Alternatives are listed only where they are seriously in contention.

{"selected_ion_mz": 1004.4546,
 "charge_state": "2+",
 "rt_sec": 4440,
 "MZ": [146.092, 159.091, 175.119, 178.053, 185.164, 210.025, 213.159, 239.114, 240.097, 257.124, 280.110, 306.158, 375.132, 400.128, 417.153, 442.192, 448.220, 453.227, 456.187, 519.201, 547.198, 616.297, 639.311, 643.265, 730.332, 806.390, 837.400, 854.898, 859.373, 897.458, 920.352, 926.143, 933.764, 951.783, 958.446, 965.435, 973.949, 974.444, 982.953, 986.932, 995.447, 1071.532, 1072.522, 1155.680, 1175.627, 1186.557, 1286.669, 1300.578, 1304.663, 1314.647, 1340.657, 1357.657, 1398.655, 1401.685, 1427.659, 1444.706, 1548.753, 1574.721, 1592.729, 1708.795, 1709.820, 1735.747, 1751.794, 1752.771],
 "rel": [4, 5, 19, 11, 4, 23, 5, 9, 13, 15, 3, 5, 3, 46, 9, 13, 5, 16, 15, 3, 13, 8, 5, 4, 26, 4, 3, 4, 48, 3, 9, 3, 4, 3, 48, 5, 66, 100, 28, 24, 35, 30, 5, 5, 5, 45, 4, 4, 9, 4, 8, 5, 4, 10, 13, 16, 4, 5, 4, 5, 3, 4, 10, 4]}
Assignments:
175.12  y1
306.16  y2
453.23  y3
616.30  y4
730.33  y5
859.37  y6
958.45  y7
1071.53  y8
1186.56  y9
1357.66  y10
1444.71  y11
1751.79  y13
257.12  b2
417.15  b3
1427.66  y11-NH3
1574.72  y12-NH3
239.11  b2-H2O
240.10  b2-NH3
400.13  b3-NH3
547.20  b4-NH3
920.35  b7-NH3
995.45  precursor-H2O^2+
185.16  internal IV-CO
213.16  internal IV
Suggested sequence: QQC(+57.02)FSK(+43.01)DIVENYFMR (90%)
Mods: carbamidomethylation on C3 and carbamylation on K6
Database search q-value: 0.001
Protein: Transcription intermediary factor 1-beta (TRIM28, Q13263)
Taxon: Homo sapiens
Order not fixed by the main ion series: none

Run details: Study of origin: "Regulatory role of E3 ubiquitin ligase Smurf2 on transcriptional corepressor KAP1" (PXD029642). The biological material was derived from Homo sapiens. Recorded for this sample: strain: HEK293T; material: cells; genotype: FLAG-KAP1 overexpression. Digestion was done with trypsin. The mass spectrometer used was Q Exactive, with HCD as the fragmentation method.